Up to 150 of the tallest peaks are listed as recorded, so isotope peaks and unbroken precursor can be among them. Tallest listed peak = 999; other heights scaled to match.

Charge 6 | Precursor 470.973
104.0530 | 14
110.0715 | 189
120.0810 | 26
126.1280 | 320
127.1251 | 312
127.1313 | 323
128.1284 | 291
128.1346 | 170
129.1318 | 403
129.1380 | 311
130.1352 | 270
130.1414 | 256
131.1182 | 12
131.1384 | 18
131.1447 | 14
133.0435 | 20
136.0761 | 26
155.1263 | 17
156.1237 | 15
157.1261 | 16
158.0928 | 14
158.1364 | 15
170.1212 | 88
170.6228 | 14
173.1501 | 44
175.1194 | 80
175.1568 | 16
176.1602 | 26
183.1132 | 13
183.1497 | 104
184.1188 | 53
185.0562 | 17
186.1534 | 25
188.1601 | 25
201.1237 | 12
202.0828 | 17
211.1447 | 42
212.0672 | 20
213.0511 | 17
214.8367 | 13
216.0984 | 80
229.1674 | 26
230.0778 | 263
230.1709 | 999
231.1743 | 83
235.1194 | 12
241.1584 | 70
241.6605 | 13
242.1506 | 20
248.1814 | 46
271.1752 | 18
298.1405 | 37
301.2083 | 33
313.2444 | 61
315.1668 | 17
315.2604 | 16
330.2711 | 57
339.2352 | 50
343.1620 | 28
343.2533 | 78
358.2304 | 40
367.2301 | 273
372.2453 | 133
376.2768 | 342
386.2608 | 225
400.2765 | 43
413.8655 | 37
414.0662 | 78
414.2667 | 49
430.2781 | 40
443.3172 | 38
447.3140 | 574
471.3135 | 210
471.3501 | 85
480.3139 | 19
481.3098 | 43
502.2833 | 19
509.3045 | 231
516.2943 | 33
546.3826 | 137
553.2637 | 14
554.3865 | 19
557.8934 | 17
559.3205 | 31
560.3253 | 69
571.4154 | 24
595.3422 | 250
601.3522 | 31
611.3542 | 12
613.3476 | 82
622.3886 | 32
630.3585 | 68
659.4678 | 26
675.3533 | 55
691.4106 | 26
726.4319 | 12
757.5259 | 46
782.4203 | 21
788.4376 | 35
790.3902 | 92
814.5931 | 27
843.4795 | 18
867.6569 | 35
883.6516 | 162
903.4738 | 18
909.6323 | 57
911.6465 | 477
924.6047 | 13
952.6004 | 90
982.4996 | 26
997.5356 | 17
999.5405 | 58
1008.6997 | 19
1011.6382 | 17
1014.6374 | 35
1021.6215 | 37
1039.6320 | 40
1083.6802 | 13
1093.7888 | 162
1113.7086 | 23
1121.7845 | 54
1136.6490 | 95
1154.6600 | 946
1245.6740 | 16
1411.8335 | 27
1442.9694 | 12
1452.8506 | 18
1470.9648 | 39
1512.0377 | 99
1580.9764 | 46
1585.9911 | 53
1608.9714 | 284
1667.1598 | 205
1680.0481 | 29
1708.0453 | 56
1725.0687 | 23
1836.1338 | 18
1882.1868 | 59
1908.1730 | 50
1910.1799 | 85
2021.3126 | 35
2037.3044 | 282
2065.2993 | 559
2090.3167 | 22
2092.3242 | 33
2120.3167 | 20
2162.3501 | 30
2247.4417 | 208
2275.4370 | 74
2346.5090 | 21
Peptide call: (+229.16)-HLDK(+229.16)SDPK(+229.16)VK(+229.16)PIVAK(+229.16) - 99%
Formula: C116[13C]20H231N26[15N]5O31
Bond coverage: 13 of 14
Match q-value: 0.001
From protein: Stalled ribosome sensor GCN1 (GCN1, Q92616)
Protein's organism: Homo sapiens
Measured neutral mass: 2819.794 Da
Order taken from the database: P7-K8
Assignments: 376.2768 [y1] | 447.3140 [y2] | 546.3826 [y3] | 659.4678 [y4] | 1667.1598 [y9] | 367.2301 [b1] | 184.1188 [b1++] | 480.3139 [b2] | 595.3422 [b3] | 952.6004 [b4] | 1039.6320 [b5] | 1154.6600 [b6] | 1608.9714 [b8] | 1708.0453 [b9] | 2065.2993 [b10] | 2162.3501 [b11] | 2275.4370 [b12] | 1021.6215 [b5-H2O] | 1136.6490 [b6-H2O] | 339.2352 [a1] | 924.6047 [a4] | 1011.6382 [a5] | 1580.9764 [a8] | 1680.0481 [a9] | 2037.3044 [a10] | 2247.4417 [a12] | 183.1497 [internal PI-CO] | 211.1447 [internal PI] | 554.3865 [internal PK(+229.16)V] | 560.3253 [internal DK(+229.16)S] | 675.3533 [internal DK(+229.16)SD] | 814.5931 [internal K(+229.16)VK(+229.16)] | 911.6465 [internal PK(+229.16)VK(+229.16)] | 1008.6997 [internal PK(+229.16)VK(+229.16)P] | 1121.7845 [internal PK(+229.16)VK(+229.16)PI] | 110.0715 [H immonium] | 230.1709 [whole tag] | 126.1280 [reporter] | 127.1251 [reporter] | 127.1313 [reporter] | 128.1284 [reporter] | 128.1346 [reporter] | 129.1318 [reporter] | 129.1380 [reporter] | 130.1352 [reporter] | 130.1414 [reporter] | 131.1384 [reporter] | 131.1447 [reporter] | 231.1743 [whole tag M+1]

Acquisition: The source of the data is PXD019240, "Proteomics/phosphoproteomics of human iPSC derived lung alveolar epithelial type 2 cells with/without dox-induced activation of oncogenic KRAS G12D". Biological source: Homo sapiens. Recorded for this sample: strain: iPSC line with NKX2-1 GFP and SFTPC tdTomato reporters; material: iPSC-derived alveolar epithelial type 2 cells; genotype: doxycycline-inducible KRAS G12D in AAVS1; extract: whole proteome; tmt mix: doxycycline vs vehicle. Protein digestion was performed with trypsin. Data acquired on Q Exactive HF-X. The peak lists were processed by MaxQuant, which moves fragments of known charge to their 1+ m/z.